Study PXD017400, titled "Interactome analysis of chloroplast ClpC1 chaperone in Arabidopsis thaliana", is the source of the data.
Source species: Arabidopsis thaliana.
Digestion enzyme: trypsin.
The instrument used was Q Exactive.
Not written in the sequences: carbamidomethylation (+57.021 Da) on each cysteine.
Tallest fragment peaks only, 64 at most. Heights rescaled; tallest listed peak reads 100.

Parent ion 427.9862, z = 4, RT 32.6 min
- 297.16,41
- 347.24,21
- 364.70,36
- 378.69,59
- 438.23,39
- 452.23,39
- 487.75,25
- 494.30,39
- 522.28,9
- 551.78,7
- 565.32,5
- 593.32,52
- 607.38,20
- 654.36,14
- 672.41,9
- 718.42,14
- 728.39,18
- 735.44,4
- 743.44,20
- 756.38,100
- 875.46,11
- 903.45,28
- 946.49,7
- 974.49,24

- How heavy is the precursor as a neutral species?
  In daltons, 1707.916, from (m/z − 1.00728) × 4.

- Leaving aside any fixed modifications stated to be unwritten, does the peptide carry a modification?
  Nope.

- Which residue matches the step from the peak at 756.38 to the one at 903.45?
  The spacing comes out at 147.07. That corresponds to phenylalanine (F), residue mass 147.07.

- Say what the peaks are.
  y4 at 494.30, y5 at 607.38, y6 at 735.44, b4 at 522.28, b5 at 593.32, b5++ at 297.16, b6 at 756.38, b6++ at 378.69, b7 at 903.45, b7++ at 452.23, b8 at 974.49, b8++ at 487.75, b9++ at 551.78, y6-NH3 at 718.42, a5 at 565.32, a6 at 728.39, a7 at 875.46, a8 at 946.49

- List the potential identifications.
  1. RVHEAYFAQLFLSK 99%

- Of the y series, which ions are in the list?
  y4, y5 and y6.

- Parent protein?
  Bifunctional nuclease 1 (BBD1, Q9FWS6), residues 197 to 210.